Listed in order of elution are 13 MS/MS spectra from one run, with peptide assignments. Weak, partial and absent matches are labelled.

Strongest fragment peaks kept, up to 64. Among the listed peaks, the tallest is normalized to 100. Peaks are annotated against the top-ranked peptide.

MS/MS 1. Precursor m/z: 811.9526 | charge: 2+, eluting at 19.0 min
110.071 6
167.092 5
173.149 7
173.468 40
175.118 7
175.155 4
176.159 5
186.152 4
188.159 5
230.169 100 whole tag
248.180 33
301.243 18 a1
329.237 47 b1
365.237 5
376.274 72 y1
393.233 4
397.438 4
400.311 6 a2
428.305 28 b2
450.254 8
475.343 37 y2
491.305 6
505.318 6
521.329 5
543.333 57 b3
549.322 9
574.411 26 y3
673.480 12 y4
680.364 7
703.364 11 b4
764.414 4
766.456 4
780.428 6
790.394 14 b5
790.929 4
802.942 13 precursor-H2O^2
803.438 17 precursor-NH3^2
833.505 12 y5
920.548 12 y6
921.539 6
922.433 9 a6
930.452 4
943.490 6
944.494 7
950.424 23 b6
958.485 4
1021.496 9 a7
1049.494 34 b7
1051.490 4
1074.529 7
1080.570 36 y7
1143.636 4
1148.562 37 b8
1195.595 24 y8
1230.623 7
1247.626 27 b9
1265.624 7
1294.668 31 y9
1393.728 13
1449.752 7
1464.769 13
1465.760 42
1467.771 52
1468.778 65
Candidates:
1) (tmt)-VVN(deam)C(cam)SC(cam)VVVK(tmt) | 99%

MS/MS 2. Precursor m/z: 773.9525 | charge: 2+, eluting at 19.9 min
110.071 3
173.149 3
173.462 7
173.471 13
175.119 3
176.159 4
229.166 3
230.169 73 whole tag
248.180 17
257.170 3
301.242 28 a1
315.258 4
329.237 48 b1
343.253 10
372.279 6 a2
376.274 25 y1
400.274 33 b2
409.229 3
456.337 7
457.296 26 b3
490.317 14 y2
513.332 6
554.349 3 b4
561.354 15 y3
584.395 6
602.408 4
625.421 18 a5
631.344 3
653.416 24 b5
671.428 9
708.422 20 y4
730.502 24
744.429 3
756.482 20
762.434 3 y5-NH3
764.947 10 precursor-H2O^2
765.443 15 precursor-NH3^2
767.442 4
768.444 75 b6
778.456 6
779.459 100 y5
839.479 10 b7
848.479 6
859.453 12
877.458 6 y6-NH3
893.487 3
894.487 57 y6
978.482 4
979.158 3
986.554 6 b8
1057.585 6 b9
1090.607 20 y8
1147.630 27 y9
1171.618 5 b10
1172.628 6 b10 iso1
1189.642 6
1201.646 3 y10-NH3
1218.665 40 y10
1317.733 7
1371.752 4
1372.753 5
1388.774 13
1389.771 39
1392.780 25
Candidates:
1) (tmt)-VAGPVN(deam)AFANK(tmt) | 99%

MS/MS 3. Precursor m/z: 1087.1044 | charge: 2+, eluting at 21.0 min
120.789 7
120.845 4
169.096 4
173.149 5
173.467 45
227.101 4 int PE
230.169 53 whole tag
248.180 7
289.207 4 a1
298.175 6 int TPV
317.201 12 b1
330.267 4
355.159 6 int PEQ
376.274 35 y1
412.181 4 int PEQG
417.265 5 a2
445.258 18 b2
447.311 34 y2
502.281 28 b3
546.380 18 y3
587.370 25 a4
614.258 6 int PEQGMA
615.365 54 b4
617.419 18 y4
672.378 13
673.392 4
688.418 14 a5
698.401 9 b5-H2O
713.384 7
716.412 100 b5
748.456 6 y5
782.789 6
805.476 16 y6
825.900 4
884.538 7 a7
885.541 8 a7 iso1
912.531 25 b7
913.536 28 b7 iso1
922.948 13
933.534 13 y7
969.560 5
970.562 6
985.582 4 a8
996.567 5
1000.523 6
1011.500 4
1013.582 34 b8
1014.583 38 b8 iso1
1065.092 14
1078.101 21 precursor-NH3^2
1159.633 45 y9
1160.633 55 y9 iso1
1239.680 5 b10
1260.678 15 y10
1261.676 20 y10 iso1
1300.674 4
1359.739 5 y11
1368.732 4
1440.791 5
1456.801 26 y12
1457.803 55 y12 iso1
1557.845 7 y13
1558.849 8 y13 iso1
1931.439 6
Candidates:
1) (tmt)-SQGLTPVTPEQGMAVAK(tmt) as its M+1 isotope | 99%

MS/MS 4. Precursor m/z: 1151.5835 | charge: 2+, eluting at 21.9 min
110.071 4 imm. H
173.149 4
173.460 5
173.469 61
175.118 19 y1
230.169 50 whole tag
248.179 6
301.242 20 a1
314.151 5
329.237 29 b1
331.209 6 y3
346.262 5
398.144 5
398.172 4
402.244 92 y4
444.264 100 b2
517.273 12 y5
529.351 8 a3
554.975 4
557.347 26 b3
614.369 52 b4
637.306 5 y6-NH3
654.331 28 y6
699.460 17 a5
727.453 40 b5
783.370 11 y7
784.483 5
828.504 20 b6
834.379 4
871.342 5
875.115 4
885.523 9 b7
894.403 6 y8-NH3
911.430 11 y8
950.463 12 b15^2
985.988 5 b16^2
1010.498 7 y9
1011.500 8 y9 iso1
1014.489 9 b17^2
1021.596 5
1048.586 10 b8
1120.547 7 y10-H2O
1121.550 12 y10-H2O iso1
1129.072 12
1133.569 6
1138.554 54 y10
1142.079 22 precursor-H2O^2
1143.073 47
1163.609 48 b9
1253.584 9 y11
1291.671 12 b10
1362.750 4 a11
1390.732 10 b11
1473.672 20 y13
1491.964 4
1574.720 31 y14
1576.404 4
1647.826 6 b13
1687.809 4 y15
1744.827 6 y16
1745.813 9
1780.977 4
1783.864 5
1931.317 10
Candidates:
1) (tmt)-VDLGITGYDQVQEHDAGVR as its M+1 isotope | 99%

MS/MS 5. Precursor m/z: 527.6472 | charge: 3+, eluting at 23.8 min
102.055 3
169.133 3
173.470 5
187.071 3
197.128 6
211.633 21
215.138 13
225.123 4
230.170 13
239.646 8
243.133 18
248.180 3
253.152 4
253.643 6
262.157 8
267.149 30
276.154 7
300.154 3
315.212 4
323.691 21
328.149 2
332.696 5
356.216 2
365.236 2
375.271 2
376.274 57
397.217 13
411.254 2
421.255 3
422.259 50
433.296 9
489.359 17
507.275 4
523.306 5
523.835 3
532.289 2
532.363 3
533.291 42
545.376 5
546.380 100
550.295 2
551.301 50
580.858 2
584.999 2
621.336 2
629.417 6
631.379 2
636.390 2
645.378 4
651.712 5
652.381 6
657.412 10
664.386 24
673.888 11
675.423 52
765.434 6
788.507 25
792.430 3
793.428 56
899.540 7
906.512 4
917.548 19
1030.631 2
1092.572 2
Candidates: unidentified

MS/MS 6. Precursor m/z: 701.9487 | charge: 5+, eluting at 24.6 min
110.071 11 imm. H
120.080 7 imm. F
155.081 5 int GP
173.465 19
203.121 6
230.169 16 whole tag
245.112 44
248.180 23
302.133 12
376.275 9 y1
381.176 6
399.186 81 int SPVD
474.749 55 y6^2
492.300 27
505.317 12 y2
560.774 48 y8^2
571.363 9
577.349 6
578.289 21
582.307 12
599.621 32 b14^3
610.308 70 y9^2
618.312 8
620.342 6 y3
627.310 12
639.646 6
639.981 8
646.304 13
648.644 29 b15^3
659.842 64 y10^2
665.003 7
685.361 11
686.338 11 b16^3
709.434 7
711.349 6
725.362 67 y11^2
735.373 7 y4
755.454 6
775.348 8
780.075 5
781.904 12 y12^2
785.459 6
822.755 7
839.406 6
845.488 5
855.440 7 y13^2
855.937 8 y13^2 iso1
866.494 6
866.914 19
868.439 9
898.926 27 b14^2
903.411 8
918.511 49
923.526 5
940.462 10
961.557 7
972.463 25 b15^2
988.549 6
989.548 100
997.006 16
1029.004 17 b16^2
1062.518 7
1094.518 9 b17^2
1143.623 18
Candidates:
1) TK(tmt)M(ox)GPDEQHESPVDFLMVVGDGRDDEK(tmt) | 85%
2) something unlisted | 15%

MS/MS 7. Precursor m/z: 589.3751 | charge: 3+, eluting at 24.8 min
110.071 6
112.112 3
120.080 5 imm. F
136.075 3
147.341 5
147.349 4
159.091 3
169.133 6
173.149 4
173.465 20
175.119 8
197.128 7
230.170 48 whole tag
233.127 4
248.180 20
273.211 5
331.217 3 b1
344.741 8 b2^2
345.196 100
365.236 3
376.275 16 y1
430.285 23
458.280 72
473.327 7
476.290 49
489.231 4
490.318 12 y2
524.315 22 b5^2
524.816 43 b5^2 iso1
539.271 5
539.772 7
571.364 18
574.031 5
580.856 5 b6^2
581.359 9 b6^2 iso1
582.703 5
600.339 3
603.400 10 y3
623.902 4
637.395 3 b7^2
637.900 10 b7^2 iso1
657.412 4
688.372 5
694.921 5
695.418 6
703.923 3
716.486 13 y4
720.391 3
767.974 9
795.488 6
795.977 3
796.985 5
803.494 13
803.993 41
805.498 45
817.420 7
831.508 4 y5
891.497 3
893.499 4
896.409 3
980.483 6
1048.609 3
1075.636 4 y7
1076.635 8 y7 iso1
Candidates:
1) (tmt)-TK(tmt)PFDLLNK(tmt) as its M+3 isotope | 99%

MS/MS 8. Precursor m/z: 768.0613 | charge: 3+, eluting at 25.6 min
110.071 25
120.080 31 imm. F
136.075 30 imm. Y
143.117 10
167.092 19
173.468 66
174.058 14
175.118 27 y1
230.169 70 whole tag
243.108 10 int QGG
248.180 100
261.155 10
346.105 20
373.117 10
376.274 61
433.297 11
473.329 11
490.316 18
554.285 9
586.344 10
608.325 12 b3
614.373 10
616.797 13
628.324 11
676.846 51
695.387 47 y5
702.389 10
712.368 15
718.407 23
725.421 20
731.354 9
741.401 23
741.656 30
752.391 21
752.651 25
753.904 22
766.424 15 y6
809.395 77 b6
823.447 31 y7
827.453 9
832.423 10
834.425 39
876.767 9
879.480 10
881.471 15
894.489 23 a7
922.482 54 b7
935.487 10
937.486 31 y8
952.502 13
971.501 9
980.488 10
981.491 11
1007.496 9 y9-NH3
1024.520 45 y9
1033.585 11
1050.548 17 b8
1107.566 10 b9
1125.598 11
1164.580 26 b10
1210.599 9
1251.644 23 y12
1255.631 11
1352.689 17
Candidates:
1) (tmt)-TNYSGGIQGGISNGAPIYFR as its M+1 isotope | 99%

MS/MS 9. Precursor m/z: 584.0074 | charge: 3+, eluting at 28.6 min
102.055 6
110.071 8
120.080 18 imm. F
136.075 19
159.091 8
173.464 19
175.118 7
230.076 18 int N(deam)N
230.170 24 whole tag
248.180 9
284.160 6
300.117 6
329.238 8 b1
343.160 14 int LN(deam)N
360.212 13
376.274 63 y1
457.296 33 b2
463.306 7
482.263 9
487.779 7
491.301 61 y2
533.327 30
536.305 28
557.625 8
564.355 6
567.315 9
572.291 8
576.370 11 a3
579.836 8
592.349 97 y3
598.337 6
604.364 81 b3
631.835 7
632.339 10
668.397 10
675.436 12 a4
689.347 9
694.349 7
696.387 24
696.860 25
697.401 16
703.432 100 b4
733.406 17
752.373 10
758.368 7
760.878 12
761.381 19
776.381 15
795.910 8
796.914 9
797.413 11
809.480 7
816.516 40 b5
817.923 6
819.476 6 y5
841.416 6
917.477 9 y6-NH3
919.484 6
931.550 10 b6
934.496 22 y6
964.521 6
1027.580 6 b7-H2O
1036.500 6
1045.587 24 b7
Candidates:
1) (tmt)-VQFVLN(deam)NLTDK(tmt) | 95%

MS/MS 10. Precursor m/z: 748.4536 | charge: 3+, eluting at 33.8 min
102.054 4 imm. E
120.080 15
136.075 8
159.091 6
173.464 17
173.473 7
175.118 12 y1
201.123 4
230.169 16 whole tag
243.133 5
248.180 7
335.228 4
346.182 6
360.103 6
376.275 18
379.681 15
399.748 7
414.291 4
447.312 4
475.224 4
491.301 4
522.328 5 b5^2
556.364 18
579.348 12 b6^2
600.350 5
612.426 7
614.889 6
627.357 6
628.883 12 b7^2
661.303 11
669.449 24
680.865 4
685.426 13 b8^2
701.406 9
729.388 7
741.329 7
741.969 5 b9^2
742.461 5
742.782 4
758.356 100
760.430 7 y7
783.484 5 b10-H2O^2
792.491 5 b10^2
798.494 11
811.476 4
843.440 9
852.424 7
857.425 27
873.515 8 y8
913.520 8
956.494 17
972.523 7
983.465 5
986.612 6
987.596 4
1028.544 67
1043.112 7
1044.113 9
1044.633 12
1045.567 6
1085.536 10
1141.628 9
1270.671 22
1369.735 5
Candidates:
1) (tmt)-DLK(tmt)VENVLITLVGNTR as its M+1 isotope | 85%
2) something unlisted | 15%

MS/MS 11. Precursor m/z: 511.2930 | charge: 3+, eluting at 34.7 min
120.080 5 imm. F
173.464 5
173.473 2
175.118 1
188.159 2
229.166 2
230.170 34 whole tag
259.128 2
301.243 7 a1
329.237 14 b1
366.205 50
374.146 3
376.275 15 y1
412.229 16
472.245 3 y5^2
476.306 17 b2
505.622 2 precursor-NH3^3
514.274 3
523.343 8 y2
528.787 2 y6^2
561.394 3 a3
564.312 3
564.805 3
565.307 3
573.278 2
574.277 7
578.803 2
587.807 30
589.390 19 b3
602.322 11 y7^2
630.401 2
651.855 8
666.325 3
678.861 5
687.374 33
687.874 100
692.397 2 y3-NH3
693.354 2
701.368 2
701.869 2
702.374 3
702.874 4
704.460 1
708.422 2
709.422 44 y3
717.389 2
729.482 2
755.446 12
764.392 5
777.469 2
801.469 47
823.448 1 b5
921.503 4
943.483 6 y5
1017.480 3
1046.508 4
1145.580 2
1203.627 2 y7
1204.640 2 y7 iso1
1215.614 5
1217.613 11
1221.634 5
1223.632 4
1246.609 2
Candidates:
1) (tmt)-VFIPDWFK(tmt) + a sodium ion in place of a proton (+21.982 Da) (site open) | 90%

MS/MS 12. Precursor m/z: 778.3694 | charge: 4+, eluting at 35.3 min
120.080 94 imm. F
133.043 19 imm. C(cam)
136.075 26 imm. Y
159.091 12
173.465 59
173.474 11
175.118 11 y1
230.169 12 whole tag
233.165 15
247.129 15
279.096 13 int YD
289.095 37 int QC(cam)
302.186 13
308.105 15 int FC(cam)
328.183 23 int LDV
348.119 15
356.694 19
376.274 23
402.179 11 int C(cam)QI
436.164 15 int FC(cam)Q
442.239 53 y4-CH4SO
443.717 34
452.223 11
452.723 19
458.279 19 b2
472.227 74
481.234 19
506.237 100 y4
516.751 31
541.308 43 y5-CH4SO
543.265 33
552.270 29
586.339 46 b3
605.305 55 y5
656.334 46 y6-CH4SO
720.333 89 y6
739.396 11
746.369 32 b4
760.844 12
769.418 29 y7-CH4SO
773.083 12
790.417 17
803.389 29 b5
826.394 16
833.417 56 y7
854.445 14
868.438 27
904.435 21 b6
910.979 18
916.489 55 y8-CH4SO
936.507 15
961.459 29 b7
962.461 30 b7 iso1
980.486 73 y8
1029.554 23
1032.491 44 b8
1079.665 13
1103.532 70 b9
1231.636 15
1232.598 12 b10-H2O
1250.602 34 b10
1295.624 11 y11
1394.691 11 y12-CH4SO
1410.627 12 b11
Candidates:
1) (tmt)-VEQC(cam)GTGAAFC(cam)QIYDSIFLDVPM(ox)SR as its M+1 isotope | 98%

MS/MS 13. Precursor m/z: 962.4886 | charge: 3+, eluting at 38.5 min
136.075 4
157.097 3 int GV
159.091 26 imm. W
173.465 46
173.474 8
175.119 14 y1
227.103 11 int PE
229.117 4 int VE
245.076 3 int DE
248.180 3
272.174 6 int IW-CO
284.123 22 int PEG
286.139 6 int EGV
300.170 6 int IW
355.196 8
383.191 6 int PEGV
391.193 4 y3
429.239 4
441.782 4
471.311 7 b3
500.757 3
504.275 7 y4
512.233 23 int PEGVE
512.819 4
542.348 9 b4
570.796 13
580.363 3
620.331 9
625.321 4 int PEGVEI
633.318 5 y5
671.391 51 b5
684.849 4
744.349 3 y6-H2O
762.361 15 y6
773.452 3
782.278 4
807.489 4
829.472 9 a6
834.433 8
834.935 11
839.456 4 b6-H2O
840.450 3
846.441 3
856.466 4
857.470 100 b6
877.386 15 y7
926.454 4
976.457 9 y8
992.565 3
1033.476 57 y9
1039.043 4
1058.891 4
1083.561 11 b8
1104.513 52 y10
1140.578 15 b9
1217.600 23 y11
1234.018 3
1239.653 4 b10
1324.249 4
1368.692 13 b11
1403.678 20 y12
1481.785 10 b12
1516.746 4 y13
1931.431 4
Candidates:
1) (tmt)-AVAAEWPEGVEIWLAGVDEELTDR as its M+1 isotope | 99%

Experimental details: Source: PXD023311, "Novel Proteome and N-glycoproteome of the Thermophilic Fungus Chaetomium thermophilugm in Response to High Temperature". The sample comes from Thermochaetoides thermophila. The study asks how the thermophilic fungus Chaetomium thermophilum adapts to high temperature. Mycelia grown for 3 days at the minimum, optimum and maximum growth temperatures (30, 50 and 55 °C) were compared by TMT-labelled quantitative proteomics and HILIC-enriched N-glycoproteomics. Mycelium ground in liquid nitrogen, phenol extraction, trypsin digestion, TMT-10plex labelling, high-pH reversed-phase fractionation; HILIC glycopeptide enrichment with PNGase F deglycosylation; nanoLC-MS/MS data-dependent acquisition on Orbitrap. Enzyme used for proteolysis: trypsin. Measured on Q Exactive Plus (HCD).